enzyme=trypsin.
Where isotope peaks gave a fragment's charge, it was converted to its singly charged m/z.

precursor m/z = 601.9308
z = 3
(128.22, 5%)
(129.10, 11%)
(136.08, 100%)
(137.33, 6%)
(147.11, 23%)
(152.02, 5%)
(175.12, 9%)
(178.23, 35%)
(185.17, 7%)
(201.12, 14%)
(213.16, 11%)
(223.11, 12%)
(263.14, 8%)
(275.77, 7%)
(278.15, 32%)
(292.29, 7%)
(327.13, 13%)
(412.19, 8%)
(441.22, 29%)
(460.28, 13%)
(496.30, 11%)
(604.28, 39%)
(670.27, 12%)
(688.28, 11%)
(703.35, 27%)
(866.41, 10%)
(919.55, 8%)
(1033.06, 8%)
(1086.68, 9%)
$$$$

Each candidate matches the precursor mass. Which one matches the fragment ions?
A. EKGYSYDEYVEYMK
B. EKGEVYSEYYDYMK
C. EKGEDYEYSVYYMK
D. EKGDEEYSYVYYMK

(D)

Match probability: 99%
Interpreted peaks:
  136.08 imm(Y)
  604.28 y4
  278.15 y2
  441.22 y3
  703.35 y5
  147.11 y1
  327.13 int YY
  670.27 b6-H2O
  688.28 b6
  129.10 y1-H2O
  866.41 y6
  412.19 b4-H2O
  263.14 int YV